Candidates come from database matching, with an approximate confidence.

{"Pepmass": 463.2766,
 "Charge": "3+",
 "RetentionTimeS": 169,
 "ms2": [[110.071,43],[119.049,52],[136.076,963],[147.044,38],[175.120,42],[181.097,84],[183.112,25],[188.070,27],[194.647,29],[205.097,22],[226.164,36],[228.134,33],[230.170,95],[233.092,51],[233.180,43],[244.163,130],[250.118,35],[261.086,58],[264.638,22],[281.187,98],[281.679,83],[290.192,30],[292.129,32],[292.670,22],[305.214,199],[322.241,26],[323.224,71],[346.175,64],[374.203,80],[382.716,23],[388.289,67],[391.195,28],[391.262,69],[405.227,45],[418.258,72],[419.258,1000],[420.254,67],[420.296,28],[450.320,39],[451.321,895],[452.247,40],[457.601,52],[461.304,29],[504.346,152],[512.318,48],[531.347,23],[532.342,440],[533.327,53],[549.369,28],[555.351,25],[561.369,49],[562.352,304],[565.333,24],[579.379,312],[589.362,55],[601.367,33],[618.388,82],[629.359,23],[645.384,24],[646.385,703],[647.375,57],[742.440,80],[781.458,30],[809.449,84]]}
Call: (+304.21)-NGAVYGAK(+304.21)
Match confidence: 80%
Measured neutral mass: 1386.808 Da
Marked peaks: 451.321: y1; 226.164: y1++; 579.379: y3; 290.192: y3++; 742.440: y4; 419.258: b1; 646.385: b4; 809.449: b5; 504.346: y2-H2O; 561.369: y3-H2O; 562.352: y3-NH3; 281.679: y3-NH3++; 629.359: b4-NH3; 391.262: a1; 618.388: a4; 781.458: a5; 457.601: parent-NH3+++; 228.134: GAV internal; 292.129: YGA internal; 391.195: GAVY internal; 136.076: immonium Y; 305.214: cleaved tag

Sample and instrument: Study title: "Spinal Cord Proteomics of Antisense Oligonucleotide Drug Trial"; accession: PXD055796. Species of origin: Homo sapiens. Post-mortem spinal cord tissue from C9orf72 ALS patients treated with the antisense oligonucleotide BIIB078, untreated C9orf72 ALS cases and controls was profiled by global proteomics to assess target engagement and proteome changes. Samples were TMT-multiplexed in two batches, each fractionated offline by high-pH reversed-phase chromatography. Experimental condition: run type: fraction series; material: spinal cord tissue; extract: high-pH reversed-phase peptide fraction; fraction: 06. Protease used: trypsin. The instrument was Orbitrap Astral, and the fragmentation method was HCD.